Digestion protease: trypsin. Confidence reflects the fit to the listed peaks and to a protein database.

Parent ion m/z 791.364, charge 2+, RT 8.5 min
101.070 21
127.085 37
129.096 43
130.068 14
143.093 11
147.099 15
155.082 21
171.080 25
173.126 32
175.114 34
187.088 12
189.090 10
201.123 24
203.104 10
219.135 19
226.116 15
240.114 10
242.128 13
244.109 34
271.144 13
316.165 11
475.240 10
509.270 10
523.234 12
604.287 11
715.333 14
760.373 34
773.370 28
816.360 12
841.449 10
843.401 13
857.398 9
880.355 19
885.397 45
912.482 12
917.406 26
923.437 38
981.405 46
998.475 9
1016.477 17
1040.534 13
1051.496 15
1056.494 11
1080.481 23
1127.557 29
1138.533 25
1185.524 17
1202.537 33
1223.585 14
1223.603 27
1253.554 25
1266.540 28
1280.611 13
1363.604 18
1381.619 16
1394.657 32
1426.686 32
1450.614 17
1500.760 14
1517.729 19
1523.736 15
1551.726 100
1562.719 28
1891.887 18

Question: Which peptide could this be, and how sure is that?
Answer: SIQDSQYGVEYHR
Match probability: 90%
Could also be: none

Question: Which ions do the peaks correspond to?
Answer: 101.070: imm. Q | 173.126: a2 | 201.123: b2 | 475.240: y3 | 604.287: y4 | 760.373: y6 | 923.437: y7 | 1051.496: y8 | 1138.533: y9 | 1253.554: y10 | 1363.604: y11-H2O | 1381.619: y11

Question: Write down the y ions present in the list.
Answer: y3, y4, y6, y7, y8, y9, y10 and y11.

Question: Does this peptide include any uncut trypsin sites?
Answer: No missed cleavages.

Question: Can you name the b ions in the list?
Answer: b2.

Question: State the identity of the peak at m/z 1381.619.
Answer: For m/z 1381.619, the assignment is y11: the last 11 residues (QDSQYGVEYHR), charge 1+.